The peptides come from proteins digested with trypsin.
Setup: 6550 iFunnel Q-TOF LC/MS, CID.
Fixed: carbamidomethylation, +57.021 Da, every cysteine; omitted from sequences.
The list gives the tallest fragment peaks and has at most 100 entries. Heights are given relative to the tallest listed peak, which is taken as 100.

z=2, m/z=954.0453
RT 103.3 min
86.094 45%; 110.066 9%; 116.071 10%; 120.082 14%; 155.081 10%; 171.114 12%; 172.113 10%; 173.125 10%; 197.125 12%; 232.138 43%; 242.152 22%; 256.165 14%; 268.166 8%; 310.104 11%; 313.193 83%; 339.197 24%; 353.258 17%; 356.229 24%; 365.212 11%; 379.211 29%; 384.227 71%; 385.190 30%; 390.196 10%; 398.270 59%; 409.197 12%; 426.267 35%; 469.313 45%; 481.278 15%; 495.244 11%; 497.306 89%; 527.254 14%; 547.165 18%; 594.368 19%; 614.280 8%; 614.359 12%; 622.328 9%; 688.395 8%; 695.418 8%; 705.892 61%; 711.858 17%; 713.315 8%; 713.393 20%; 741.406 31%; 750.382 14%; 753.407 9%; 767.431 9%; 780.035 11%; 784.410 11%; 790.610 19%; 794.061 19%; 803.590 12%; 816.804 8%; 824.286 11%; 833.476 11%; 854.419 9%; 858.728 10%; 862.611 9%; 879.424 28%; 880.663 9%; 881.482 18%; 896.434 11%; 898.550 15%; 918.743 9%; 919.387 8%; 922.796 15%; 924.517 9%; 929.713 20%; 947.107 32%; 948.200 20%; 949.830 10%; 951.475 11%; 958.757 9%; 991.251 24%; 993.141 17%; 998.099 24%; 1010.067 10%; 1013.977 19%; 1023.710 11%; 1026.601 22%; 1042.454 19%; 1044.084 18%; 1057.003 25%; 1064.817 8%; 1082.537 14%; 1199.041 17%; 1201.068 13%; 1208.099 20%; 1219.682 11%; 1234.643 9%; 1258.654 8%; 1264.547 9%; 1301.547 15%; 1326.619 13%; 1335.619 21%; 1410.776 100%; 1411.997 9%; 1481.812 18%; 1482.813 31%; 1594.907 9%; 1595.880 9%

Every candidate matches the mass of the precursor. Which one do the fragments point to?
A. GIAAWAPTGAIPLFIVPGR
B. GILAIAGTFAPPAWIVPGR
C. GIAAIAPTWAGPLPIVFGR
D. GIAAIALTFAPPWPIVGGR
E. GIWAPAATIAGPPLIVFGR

GIAAIAPTWAGPLPIVFGR, choice C. Count of matched b and y ions: 8 for A, 2 for B, 19 for C, 14 for D and 6 for E.

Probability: 99%
Fragment annotation: 232.138 [y2+], 379.211 [y3+], 898.550 [y8+], 1026.601 [y10+], 1410.776 [y13+], 705.892 [y13++], 1481.812 [y14+], 741.406 [y14++], 1594.907 [y15+], 833.476 [y16++], 171.114 [b2+], 242.152 [b3+], 313.193 [b4+], 426.267 [b5+], 497.306 [b6+], 594.368 [b7+], 695.418 [b8+], 881.482 [b9+], 1219.682 [b13+], 469.313 [a6+], 256.165 [IAA internal], 268.166 [GPL internal], 86.094 [imm. L/I], 120.082 [imm. F], 1482.813 [y14+ 13C]